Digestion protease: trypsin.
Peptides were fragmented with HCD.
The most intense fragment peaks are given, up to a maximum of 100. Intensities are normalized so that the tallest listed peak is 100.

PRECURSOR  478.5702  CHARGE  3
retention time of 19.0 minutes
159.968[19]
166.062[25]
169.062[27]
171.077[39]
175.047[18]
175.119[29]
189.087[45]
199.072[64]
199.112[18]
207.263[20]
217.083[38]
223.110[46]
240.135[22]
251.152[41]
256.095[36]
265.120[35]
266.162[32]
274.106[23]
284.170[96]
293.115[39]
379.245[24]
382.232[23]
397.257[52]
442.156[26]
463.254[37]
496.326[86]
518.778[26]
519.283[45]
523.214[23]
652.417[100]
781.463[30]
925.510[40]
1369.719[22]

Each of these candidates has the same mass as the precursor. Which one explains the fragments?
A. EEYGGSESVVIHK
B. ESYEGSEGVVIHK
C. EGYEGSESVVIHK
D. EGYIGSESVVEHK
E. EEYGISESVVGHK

B fits best. The b and y ion matches total 3 for A, 8 for B, 3 for C, 1 for D and 1 for E.

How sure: very high
Fragment assignments: 189.087 -> a2, 199.072 -> b2-H2O, 217.083 -> b2, 251.152 -> int(IH), 256.095 -> int(EGS-H2O), 265.120 -> int(YE-CO), 266.162 -> y2-H2O, 274.106 -> int(EGS), 284.170 -> y2, 293.115 -> int(YE), 379.245 -> y3-H2O, 382.232 -> y7-H2O++, 397.257 -> y3, 463.254 -> y9++, 496.326 -> y4, 518.778 -> y10-H2O++, 652.417 -> y6, 781.463 -> y7, 925.510 -> y9